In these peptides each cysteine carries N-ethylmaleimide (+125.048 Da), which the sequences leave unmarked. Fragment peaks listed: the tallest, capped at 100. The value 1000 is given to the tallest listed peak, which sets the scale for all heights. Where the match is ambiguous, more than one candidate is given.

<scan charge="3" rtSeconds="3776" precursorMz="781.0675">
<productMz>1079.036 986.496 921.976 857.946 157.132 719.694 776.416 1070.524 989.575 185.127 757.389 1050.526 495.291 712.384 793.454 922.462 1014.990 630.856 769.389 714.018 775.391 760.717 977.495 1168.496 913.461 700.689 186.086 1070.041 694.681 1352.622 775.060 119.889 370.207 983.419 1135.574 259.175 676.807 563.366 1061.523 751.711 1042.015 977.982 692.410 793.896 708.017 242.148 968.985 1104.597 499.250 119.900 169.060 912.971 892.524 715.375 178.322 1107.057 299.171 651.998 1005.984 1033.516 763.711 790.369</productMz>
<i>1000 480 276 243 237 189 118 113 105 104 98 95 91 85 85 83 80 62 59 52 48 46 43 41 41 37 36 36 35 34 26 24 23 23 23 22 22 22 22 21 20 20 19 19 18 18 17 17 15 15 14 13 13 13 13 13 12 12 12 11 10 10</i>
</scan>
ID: ALGQEQYQYRDPVTEFLRK [low, 60%]; alternatively AIGQEQYQYRDPVTEFLRK [very low, 35%]
Neutral mass: 2340.181 Da
Identified fragments (best match):
157.132  a(2)
185.127  b(2)
186.086  internal GQ
242.148  b(3)
299.171  internal LGQ
370.207  b(4)
495.291  y(8)++
499.250  b(5)
563.366  y(4)
630.856  y(10)++
676.807  b(11)++
692.410  y(5)
700.689  y(16)+++
712.384  y(11)++
719.694  y(17)+++
757.389  y(18)+++
775.060  precursor-H2O+++
775.391  precursor-NH3+++
776.416  y(12)++
790.369  b(7)
793.454  y(6)
857.946  y(13)++
892.524  y(7)
912.971  y(14)-H2O++
913.461  y(14)-NH3++
921.976  y(14)++
977.495  y(15)-H2O++
977.982  y(15)-NH3++
986.496  y(15)++
989.575  y(8)
1042.015  y(16)-NH3++
1050.526  y(16)++
1070.041  y(17)-H2O++
1070.524  y(17)-NH3++
1079.036  y(17)++
1104.597  y(9)
1135.574  y(18)++
1352.622  b(11)

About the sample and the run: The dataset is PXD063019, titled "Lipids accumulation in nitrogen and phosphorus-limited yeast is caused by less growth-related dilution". The study's record names Yarrowia lipolytica and Rhodotorula toruloides. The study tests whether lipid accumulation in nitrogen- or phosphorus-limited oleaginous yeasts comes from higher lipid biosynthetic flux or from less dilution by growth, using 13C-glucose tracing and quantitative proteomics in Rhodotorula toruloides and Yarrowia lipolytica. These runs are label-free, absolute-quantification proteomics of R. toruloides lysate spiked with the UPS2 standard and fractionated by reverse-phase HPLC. Recorded for this sample: strain: IFO0880; material: cells; method: label-free data-dependent acquisition, Orbitrap Fusion Lumos. Proteins were subjected to digestion with trypsin. Precursor fragmentation: HCD.